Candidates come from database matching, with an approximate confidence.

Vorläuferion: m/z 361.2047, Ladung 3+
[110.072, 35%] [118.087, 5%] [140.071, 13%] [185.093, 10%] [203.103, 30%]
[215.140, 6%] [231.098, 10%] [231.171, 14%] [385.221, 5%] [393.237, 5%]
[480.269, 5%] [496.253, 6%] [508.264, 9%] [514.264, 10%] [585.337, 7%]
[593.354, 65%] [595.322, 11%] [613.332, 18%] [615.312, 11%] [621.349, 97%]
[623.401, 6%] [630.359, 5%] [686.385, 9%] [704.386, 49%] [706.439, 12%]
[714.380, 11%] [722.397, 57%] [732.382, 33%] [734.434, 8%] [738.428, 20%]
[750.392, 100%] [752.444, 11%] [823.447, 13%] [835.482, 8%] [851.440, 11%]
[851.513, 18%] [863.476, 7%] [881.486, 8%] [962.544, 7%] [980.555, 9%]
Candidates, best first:
1. TELDRVHIV	99%
Modifications: none; Formula: C47H80N14O15; Precursor mass error: -0.4 ppm; Intensity explained: 31%; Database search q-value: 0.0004; Protein match: RPA-related protein RADX (RADX, Q6NSI4); Residues whose order the peaks leave open: none
Fragment matches: 118.087 = y1+, 231.171 = y2+, 623.401 = y5+, 738.428 = y6+, 851.513 = y7+, 980.555 = y8+, 231.098 = b2+, 615.312 = b5+, 714.380 = b6+, 851.440 = b7+, 962.544 = y8-H2O+, 203.103 = a2+, 686.385 = a6+, 823.447 = a7+, 385.221 = int. LDR, 393.237 = int. RVH, 508.264 = int. DRVH, 514.264 = int. ELDR, 110.072 = immonium H

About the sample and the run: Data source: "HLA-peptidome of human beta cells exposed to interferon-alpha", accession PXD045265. Derived from Homo sapiens. Sample details: strain: ECN90 beta-cell line; material: pancreatic beta cells; treatment: interferon-alpha; fraction: even HPLC fractions pool. No protease step here; the peptides were measured undigested. Instrument: Q Exactive HF.